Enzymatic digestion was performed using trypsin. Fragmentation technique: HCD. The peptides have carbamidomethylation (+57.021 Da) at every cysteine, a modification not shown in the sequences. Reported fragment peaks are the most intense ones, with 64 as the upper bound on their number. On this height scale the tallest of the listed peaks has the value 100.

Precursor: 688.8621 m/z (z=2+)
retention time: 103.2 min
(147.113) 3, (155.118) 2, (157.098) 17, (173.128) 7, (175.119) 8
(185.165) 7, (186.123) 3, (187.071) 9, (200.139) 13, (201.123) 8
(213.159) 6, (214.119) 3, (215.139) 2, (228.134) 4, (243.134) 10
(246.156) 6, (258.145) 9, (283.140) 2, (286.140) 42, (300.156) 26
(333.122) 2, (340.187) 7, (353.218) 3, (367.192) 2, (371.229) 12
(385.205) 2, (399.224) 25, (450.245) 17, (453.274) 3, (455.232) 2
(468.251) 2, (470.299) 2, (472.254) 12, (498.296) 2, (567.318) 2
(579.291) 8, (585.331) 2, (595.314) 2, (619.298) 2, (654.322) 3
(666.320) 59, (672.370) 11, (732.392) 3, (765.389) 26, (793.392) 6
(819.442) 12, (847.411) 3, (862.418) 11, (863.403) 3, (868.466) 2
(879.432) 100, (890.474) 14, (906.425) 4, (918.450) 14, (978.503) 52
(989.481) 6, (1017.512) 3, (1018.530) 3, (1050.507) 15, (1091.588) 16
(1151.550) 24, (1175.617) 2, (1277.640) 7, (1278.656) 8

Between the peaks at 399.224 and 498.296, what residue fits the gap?
It works out to 99.072, which fits valine (V) (residue mass 99.068).

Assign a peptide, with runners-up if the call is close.
VGELVNVSEGFAR [confident]

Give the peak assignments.
157.10 is b2 | 175.12 is y1 | 185.17 is LV-CO internal | 186.12 is VN-CO internal | 187.07 is GE internal | 213.16 is LV internal | 214.12 is VN internal | 215.14 is EL-CO internal | 243.13 is EL internal | 246.16 is y2 | 258.15 is a3 | 286.14 is b3 | 300.16 is GEL internal | 371.23 is a4 | 399.22 is b4 | 450.25 is y4 | 470.30 is a5 | 498.30 is b5 | 579.29 is y5 | 595.31 is b6-NH3 | 666.32 is y6 | 765.39 is y7 | 879.43 is y8 | 978.50 is y9 | 1091.59 is y10 | 1277.64 is y12

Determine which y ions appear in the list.
y1, y2, y4, y5, y6, y7, y8, y9, y10 and y12.

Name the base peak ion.
The ion at m/z 879.432 is y8, corresponding to the last 8 residues (NVSEGFAR), charge 1+.

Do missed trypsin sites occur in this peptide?
Zero missed sites.